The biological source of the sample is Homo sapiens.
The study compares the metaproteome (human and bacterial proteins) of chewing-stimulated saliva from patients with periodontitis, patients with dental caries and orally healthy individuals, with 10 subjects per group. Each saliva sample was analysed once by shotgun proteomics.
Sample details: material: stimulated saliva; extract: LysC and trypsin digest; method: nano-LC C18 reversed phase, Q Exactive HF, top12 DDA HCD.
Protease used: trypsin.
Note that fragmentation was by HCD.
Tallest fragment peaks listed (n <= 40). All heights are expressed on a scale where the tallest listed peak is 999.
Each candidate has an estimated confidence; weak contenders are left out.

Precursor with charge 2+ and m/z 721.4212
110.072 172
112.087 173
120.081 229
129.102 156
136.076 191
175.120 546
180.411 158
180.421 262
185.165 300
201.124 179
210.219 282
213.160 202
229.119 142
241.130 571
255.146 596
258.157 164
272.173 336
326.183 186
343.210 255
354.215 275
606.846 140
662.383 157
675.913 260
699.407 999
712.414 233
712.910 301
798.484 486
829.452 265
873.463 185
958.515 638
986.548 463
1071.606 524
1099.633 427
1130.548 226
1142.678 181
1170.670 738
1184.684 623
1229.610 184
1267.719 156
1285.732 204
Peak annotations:
* 175.120 = y1+
* 272.173 = y2+
* 343.210 = y3+
* 798.484 = y8+
* 958.515 = y9+
* 1071.606 = y10+
* 1184.684 = y11+
* 258.157 = b2+
* 873.463 = b8+
* 986.548 = b9+
* 1099.633 = b10+
* 1170.670 = b11+
* 1267.719 = b12+
* 255.146 = y2-NH3+
* 326.183 = y3-NH3+
* 662.383 = y12-NH3++
* 241.130 = b2-NH3+
* 354.215 = b3-NH3+
* 1142.678 = a11+
* 712.414 = parent-H2O++
* 712.910 = parent-NH3++
* 112.087 = imm. R-NH3
Proposed peptides:
1. TRLLC[Carbamidomethyl]GATLIAPR, 99%
PTMs: carbamidomethylation on C5 | Calculated mass: 1440.8235 Da | Taxon: Homo sapiens | Neutral mass: 1440.828 Da